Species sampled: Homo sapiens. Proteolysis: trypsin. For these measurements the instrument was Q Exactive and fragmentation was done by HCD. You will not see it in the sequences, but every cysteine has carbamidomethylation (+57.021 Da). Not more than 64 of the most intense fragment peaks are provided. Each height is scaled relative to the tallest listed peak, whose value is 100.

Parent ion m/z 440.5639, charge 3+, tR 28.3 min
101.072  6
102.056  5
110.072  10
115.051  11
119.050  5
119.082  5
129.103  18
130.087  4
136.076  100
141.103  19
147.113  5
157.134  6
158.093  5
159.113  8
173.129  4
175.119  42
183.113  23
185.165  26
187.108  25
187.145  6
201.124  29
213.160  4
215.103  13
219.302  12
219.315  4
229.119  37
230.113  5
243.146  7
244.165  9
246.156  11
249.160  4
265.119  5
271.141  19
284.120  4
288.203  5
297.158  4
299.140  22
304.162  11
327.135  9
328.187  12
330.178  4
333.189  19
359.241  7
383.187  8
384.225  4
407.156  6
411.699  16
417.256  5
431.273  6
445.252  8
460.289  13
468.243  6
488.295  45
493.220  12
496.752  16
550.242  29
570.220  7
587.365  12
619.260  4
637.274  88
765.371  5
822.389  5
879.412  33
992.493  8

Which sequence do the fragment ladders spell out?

The neutral mass is 1318.670 Da for the 3+ precursor at m/z 440.5639.

y ions: C-terminus first, starting mass water plus a proton (19.018):
y1 175.119: +156.101 = R
y2 246.156: +71.037 = A
y3 333.189: +87.033 = S
y4 493.220: +160.031 = C(+57.02)
y5 550.242: +57.022 = G
y6 637.274: +87.032 = S
y ion 879.412: +242.138 = perhaps E + L/I, or K + N (order unknown)
y ion 992.493: +113.081 = L/I
From: last y ion; to: whole peptide (MH+); difference: 327.18 = a gap, not read here

b ladder from the N-terminus, baseline proton = 1.007:
b2 229.119: +228.112 = perhaps D + L/I, or E + V, or M + P (order unknown)
b3 328.187: +99.068 = V

So far the sequence reads <gap 228.112>VL<gap 242.138>SGCSAR, with masses in place of the unread parts. I and L are not distinguished.

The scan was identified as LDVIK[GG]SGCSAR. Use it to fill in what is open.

The gap of 228.112 is LD, calculated 228.111.
The gap of 242.138 is K[GG], calculated 242.138.
The whole peptide comes to 1318.666 Da, against 1318.670 measured.

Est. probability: 99%
Explained peaks: 175.119 (y1); 246.156 (y2); 333.189 (y3); 493.220 (y4); 550.242 (y5); 637.274 (y6); 879.412 (y7); 992.493 (y8); 496.752 (y8(2+)); 229.119 (b2); 328.187 (b3); 158.093 (y1-NH3); 619.260 (y6-H2O); 201.124 (a2)